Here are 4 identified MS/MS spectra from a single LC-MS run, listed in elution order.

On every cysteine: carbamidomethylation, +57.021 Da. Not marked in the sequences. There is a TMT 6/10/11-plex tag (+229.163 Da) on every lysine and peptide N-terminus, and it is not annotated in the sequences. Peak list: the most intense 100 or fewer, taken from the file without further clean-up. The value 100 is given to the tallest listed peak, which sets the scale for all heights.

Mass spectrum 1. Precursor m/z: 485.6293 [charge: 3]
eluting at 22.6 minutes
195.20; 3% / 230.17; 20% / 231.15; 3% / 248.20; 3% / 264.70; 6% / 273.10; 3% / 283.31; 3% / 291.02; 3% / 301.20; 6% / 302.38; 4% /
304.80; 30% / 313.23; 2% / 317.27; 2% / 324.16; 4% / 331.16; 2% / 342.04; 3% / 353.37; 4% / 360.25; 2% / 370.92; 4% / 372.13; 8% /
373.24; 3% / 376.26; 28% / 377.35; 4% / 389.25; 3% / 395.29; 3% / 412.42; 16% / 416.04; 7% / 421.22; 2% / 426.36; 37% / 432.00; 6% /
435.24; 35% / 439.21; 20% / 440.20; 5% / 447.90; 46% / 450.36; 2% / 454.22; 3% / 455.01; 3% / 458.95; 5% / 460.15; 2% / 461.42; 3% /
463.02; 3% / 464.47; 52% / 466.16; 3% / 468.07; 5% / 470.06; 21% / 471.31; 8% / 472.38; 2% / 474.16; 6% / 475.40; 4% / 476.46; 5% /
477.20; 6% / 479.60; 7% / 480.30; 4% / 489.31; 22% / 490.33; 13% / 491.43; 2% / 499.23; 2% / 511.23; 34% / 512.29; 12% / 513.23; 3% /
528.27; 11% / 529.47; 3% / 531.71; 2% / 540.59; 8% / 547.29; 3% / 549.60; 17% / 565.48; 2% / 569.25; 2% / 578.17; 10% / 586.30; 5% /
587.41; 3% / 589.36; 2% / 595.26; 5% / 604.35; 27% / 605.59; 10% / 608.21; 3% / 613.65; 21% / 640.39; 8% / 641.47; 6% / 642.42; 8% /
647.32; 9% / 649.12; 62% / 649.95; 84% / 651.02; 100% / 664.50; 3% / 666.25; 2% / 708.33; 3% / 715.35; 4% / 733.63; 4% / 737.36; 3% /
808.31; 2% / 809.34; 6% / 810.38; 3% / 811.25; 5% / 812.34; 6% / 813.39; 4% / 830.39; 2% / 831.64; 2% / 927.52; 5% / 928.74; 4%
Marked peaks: 376.26 y1, 489.31 y2, 604.35 y3, 830.39 y5, 927.52 y6, 464.47 y6++, 578.17 y8++, 301.20 b1, 372.13 b2, 528.27 b3, 426.36 b6++, 511.23 b3-NH3, 373.24 b2 isotope, 377.35 y1 isotope, 512.29 b3-NH3 isotope
Hits: {"AARPPEDLK": "firm, 99%"}
Calculated mass: 1453.8659 Da
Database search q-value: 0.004
Taxon: Mus musculus
Neutral mass: 1453.866 Da
Specificity: one end was not made by the enzyme
Order not shown by the fragments: P5-E6

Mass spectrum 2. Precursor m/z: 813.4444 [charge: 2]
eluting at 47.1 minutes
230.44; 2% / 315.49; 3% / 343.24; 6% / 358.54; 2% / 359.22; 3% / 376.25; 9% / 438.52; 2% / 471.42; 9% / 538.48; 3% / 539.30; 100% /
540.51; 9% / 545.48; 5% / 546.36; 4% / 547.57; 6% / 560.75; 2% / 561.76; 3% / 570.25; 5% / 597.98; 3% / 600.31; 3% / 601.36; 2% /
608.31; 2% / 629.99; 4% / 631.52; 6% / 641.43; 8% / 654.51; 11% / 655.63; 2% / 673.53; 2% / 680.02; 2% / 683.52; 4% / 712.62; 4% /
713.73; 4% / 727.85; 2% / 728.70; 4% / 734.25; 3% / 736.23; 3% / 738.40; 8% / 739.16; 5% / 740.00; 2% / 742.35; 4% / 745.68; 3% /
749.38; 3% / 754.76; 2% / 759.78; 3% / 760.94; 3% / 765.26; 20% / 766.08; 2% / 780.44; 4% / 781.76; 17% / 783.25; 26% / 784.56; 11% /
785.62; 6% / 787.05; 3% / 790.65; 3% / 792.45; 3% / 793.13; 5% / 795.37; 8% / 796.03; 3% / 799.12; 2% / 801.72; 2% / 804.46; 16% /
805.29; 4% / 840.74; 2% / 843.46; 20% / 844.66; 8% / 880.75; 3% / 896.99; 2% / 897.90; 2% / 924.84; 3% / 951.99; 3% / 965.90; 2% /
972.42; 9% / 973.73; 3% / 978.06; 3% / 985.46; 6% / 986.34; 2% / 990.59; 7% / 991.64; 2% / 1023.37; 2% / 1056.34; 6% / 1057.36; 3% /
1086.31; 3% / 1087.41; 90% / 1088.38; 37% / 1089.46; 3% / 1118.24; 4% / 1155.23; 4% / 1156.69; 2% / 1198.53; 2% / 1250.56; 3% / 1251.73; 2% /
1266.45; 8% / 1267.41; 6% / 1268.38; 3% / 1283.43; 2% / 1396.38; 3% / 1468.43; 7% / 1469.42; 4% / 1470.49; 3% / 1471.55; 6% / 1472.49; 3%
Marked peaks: 376.25 y1, 539.30 y2, 654.51 y3, 783.25 y4, 985.46 y6, 343.24 b1, 471.42 b2, 641.43 b4, 843.46 b6, 972.42 b7, 1087.41 b8, 1250.56 b9, 359.22 y1-NH3, 804.46 precursor-H2O++, 655.63 y3 isotope, 844.66 b6 isotope, 986.34 y6 isotope, 1088.38 b8 isotope, 1251.73 b9 isotope
Hits: {"LQVASDEN[Deamidated]YK": "firm, 99%"}
Calculated mass: 1624.8714 Da
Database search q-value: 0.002
Taxon: Mus musculus
Neutral mass: 1624.874 Da
Order not shown by the fragments: V3-A4, S5-D6

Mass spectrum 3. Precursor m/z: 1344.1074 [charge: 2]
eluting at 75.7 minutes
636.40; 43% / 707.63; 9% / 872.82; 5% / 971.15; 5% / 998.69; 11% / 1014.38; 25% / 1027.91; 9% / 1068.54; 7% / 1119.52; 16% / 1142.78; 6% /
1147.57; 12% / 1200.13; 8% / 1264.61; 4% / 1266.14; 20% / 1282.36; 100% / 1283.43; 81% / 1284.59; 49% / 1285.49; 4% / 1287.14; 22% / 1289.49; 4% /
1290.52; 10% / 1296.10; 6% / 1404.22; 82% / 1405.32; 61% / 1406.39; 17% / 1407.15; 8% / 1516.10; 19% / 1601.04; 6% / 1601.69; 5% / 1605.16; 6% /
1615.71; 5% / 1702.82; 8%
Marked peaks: 1282.36 y12, 1601.69 y15, 636.40 b3, 707.63 b4, 1014.38 b7, 1142.78 b9, 1289.49 b10, 1264.61 y12-H2O, 1068.54 b8-NH3, 1283.43 y12 isotope
Hits: {"QYDAYGSAGFDPGTSSSGQGYWR selected as M+1": "good, 90%"}
Calculated mass: 2685.1935 Da
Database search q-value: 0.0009
Taxon: Mus musculus
Neutral mass: 2686.200 Da (M+1 peak)
Order not shown by the fragments: Q1-D3, Y5-S7, P12-R23

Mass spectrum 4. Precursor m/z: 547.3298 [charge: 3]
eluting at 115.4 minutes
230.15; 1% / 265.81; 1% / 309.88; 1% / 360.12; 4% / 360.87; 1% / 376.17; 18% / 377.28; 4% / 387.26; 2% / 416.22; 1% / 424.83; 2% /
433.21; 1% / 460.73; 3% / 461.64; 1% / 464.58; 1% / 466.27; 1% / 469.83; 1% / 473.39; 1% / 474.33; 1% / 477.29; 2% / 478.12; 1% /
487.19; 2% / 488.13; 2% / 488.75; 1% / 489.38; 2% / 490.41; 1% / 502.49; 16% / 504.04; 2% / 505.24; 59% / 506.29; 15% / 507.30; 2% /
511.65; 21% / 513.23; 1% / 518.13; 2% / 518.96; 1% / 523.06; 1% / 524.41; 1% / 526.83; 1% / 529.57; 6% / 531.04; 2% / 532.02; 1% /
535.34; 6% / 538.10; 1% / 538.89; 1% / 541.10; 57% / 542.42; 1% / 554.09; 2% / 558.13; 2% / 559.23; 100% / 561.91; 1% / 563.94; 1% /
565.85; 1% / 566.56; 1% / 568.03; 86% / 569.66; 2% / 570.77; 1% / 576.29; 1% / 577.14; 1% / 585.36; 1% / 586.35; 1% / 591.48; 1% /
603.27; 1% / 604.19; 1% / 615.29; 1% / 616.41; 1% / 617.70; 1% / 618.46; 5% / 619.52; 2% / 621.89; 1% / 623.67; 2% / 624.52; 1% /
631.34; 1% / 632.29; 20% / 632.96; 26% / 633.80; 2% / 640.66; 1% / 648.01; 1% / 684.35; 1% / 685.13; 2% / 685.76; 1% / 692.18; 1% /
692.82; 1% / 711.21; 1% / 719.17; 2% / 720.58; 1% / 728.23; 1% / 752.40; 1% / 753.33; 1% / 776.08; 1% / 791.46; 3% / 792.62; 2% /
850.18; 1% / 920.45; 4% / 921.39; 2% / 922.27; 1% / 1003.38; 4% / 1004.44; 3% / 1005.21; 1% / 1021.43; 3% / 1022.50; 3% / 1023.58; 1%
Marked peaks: 376.17 y1, 505.24 y2, 618.46 y3, 360.12 y4++, 791.46 b5, 920.45 b6, 460.73 b6++, 1021.43 b7, 511.65 b7++, 568.03 b8++, 632.29 b9++, 487.19 y2-H2O, 502.49 b7-H2O++, 559.23 b8-H2O++, 541.10 precursor-H2O+++, 377.28 y1 isotope, 506.29 y2 isotope, 619.52 y3 isotope, 921.39 b6 isotope
Hits: {"LFTTVETLEK selected as M+1": "firm, 99%"}
Calculated mass: 1637.9646 Da
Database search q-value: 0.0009
Neutral mass: 1638.968 Da (M+1 peak)
Order not shown by the fragments: L1-V5

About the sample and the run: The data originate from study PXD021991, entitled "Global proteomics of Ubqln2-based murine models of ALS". The study covers Homo sapiens and Mus musculus. The study asks how loss or mutation of the proteasome shuttle UBQLN2, linked to familial ALS/FTD, changes the proteome of mouse neural tissue. This dataset is one TMT10-plex of hippocampus from Ubqln2 knockout and wild-type littermate male mice. It was split into 12 high-pH reversed-phase fractions, each analysed by SPS-MS3. Urea lysis, reduction/alkylation, methanol-chloroform precipitation, LysC/trypsin digestion, TMT10-plex labelling, basic-pH reversed-phase fractionation (12 fractions), nanoLC C18 with SPS-MS3 on an Orbitrap Fusion. The sample: material: hippocampus; tmt channels: Ubqln2 knockout and wild type littermates mixed; method: TMT10-plex SPS-MS3, Orbitrap Fusion; fraction: 2. enzyme=trypsin. The peptide ions were fragmented by CID. Low-resolution MS/MS; allow 0.5 m/z on fragment masses.